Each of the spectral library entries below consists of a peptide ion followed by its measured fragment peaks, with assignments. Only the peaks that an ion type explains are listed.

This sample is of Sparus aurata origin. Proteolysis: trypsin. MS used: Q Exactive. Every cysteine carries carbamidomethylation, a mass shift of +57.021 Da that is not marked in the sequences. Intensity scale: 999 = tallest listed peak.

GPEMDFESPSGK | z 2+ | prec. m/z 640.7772
102.055, 216 (immonium E); 104.053, 74 (immonium M); 120.080, 170 (immonium F); 127.086, 971 (a2); 129.102, 356 (y1-H2O)
130.086, 127 (y1-NH3); 147.112, 247 (y1); 155.081, 999 (b2); 157.096, 57 (int. SP-CO); 167.081, 43 (int. SP-H2O)
185.091, 82 (int. SP); 186.122, 51 (y2-H2O); 187.107, 32 (y2-NH3); 189.086, 90 (int. ES-CO); 199.070, 48 (int. ES-H2O)
199.107, 207 (int. PE-CO); 204.133, 209 (y2); 209.091, 41 (int. PE-H2O); 217.081, 126 (int. ES); 227.102, 304 (int. PE)
233.094, 38 (int. EM-CO); 235.106, 50 (int. DF-CO); 256.128, 188 (a3); 261.089, 55 (int. EM); 263.101, 33 (int. DF)
266.112, 105 (b3-H2O); 277.117, 51 (int. FE); 284.123, 823 (b3); 291.165, 138 (y3); 358.140, 51 (int. PEM)
364.148, 39 (int. FES); 370.208, 94 (y4-H2O); 388.217, 845 (y4); 392.143, 37 (int. DFE); 415.164, 50 (b4)
457.239, 63 (y5-H2O); 473.168, 50 (int. PEMD); 475.250, 433 (y5); 530.188, 65 (b5); 586.282, 59 (y6-H2O)
604.291, 195 (y6); 612.264, 100 (y11²⁺); 751.358, 331 (y7); 848.373, 42 (y8-H2O); 866.385, 490 (y8)
997.424, 408 (y9); 1108.457, 97 (y10-H2O); 1126.467, 225 (y10)
Estimated probability: 99%

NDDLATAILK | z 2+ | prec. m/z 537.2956
84.081, 153 (immonium K-NH3); 86.097, 999 (immonium L/I); 87.055, 266 (a1); 88.039, 396 (immonium D); 129.102, 214 (y1-H2O)
130.086, 118 (y1-NH3); 147.112, 239 (y1); 202.081, 169 (a2); 212.065, 31 (b2-H2O); 213.049, 94 (b2-NH3)
226.117, 56 (int. ATA-H2O); 230.076, 332 (b2); 242.185, 27 (y2-H2O); 244.128, 44 (int. ATA); 260.195, 174 (y2)
286.174, 80 (int. LAT); 300.154, 35 (int. DLA); 328.075, 58 (b3-NH3); 345.102, 172 (b3); 357.211, 103 (int. LATA)
373.279, 63 (y3); 444.315, 61 (y4); 545.362, 149 (y5); 616.399, 271 (y6); 729.482, 93 (y7)
844.508, 105 (y8); 959.534, 34 (y9)
Estimated probability: 99%

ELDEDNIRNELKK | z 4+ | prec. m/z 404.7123
112.087, 33 (immonium R-NH3); 129.102, 999 (y1-H2O); 130.086, 253 (y1-NH3); 147.112, 389 (y1); 194.649, 35 (y3²⁺)
215.138, 243 (a2); 225.122, 146 (b2-H2O); 243.133, 33 (b2); 257.195, 31 (y2-H2O); 275.206, 99 (y2)
388.289, 53 (y3); 394.240, 110 (y6²⁺); 450.782, 100 (y7²⁺); 507.804, 118 (y8²⁺); 556.807, 53 (y9-NH3²⁺)
565.317, 384 (y9²⁺); 620.832, 78 (y10-H2O²⁺); 629.837, 75 (y10²⁺); 687.349, 50 (y11²⁺)
Estimated probability: 99%